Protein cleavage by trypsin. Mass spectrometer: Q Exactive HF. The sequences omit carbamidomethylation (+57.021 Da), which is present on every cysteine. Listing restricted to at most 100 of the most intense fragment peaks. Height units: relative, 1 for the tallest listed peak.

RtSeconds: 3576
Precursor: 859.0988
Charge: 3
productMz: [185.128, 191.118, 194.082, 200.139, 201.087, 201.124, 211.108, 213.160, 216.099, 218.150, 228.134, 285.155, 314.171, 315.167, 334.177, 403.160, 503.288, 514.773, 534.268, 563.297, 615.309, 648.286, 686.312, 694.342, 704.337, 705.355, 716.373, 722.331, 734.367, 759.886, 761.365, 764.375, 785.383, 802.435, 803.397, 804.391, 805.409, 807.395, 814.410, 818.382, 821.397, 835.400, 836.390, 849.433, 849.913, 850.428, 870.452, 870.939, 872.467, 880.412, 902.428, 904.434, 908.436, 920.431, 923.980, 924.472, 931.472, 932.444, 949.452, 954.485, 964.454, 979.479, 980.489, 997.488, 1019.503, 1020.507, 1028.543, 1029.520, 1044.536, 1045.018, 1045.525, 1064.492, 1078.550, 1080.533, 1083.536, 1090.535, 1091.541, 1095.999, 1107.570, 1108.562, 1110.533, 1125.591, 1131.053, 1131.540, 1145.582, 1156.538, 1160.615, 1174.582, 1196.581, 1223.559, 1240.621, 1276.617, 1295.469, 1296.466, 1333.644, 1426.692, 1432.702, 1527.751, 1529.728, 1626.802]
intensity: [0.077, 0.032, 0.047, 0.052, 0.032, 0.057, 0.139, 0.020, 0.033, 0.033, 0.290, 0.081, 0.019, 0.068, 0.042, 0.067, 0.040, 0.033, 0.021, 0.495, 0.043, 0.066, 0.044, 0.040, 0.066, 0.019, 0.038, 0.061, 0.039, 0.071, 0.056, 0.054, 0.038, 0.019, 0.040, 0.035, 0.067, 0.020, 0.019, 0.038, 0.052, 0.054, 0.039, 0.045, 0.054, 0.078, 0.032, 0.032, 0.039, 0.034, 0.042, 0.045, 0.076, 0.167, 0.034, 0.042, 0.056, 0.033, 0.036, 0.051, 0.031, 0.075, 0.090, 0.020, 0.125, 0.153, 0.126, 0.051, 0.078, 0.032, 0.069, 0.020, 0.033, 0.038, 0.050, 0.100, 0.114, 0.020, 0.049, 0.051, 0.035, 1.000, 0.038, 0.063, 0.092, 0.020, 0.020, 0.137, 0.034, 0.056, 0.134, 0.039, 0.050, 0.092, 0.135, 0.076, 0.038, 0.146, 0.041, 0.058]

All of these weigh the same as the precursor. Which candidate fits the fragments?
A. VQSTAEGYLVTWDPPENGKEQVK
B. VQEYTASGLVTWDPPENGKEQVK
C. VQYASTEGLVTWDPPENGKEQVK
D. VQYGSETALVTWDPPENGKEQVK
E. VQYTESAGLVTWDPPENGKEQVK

Result: A, VQSTAEGYLVTWDPPENGKEQVK. Matched ions (b and y): 22 for A, 17 for B, 17 for C, 17 for D and 17 for E.

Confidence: 90%
Peak assignments:
y10	1125.59
y10(2+)	563.30
b2	228.13
y13	1527.75
b2-NH3	211.11
y21(2+)	1174.58
y11	1240.62
y9	1028.54
y17(2+)	980.49
y12	1426.69
y18(2+) iso1	1045.53
b3	315.17
int. TWD	403.16
y14-NH3(2+)	805.41
y14	1626.80
int. VT	201.12
y8	931.47
y13(2+)	764.38
a2	200.14
y10-NH3	1108.56
y10-H2O	1107.57
int. GYL	334.18
b14-H2O	1529.73
y4	503.29
b8	836.39
y20(2+)	1131.05
b13-H2O	1432.70
y19(2+)	1080.53
b8-H2O	818.38
b9	949.45
int. QS	216.10
b9-NH3	932.44
y9(2+)	514.77
int. AE	201.09
y18(2+)	1045.02
y15(2+)	870.45
int. LV	213.16
b21-H2O(2+)	1156.54
y7	802.44